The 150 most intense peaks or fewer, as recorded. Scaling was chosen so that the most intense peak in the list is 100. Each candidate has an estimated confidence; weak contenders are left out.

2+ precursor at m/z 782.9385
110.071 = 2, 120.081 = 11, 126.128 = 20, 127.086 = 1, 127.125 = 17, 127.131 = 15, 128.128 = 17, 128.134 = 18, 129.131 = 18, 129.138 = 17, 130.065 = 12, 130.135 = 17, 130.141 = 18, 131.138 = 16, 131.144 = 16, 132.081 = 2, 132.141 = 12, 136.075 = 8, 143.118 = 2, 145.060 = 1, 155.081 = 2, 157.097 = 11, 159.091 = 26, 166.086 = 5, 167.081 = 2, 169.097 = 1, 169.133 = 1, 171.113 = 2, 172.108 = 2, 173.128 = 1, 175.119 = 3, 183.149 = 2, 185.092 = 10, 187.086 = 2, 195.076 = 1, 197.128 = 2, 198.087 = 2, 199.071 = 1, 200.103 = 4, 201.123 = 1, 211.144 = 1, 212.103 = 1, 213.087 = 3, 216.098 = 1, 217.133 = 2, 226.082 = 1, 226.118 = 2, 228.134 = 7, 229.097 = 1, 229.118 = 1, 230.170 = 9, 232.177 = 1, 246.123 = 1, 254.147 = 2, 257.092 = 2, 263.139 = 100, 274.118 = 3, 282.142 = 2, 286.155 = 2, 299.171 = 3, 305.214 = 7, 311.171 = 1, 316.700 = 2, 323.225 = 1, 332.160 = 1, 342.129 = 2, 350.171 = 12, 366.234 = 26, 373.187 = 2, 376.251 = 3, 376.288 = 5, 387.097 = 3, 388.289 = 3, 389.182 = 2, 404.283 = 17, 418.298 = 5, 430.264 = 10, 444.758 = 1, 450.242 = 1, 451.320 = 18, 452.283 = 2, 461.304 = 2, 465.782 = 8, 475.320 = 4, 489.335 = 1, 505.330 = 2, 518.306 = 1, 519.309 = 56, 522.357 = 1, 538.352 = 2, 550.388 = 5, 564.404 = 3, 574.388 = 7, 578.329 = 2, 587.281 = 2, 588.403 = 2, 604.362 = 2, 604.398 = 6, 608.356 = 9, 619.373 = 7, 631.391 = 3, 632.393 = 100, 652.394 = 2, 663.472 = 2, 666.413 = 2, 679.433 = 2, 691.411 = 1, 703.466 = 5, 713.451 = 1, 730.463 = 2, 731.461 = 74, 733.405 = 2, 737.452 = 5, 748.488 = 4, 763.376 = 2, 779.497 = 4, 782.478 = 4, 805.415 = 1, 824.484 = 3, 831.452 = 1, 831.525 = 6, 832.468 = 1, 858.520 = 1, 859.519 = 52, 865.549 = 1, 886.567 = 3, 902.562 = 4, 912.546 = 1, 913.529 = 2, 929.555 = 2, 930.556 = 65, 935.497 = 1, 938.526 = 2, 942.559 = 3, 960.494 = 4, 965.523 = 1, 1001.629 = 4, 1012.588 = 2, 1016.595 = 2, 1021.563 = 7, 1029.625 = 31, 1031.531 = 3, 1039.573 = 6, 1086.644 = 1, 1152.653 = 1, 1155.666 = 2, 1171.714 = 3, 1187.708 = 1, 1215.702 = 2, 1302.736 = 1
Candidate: [TMTpro]-VDIVQAVWSPF (high)
Modifications: a TMTpro tag on the N-terminus
Precursor mass error: +0.2 ppm
Explained intensity: 74%
Bonds covered: 10 of 10
From protein: Vitamin K-dependent gamma-carboxylase (Ggcx, Q9QYC7)
Residues: 486-496
Protein's organism: Mus musculus
Specificity: one end was not made by the enzyme
Order not shown by the fragments: none
What each peak is: imm(F) = 120.081; reporter = 126.128; reporter = 127.125; reporter = 127.131; reporter = 128.128; reporter = 128.134; reporter = 129.131; reporter = 129.138; reporter = 130.135; reporter = 130.141; reporter = 131.138; reporter = 131.144; reporter = 132.141; int. AV-CO = 143.118; int. SP-CO = 157.097; imm(W) = 159.091; y1 = 166.086; int. SP-H2O = 167.081; int. AV = 171.113; int. QA-CO = 172.108; int. SP = 185.092; int. QA = 200.103; int. DI-CO = 201.123; int. VQ = 228.134; int. DI = 229.118; int. WS-CO = 246.123; y2 = 263.139; int. WS = 274.118; int. VW = 286.155; int. VQA = 299.171; tag ion = 305.214; y3-H2O = 332.160; y3 = 350.171; int. VWS = 373.187; a1 = 376.288; b1 = 404.283; b2 = 519.309; a3 = 604.398; b3 = 632.393; a4 = 703.466; b4-H2O = 713.451; b4 = 731.461; a5 = 831.525; b5 = 859.519; a6 = 902.562; b6-H2O = 912.546; b6-NH3 = 913.529; b6 = 930.556; a7 = 1001.629; b7 = 1029.625; a8 = 1187.708; b8 = 1215.702; b9 = 1302.736

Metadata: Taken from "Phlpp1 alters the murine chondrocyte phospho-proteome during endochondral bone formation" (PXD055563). Derived from Mus musculus. Recorded for this sample: material: chondrocytes; extract: total protein (unenriched); fraction: 04. Proteins were subjected to digestion with trypsin. Recorded on Orbitrap Fusion Lumos.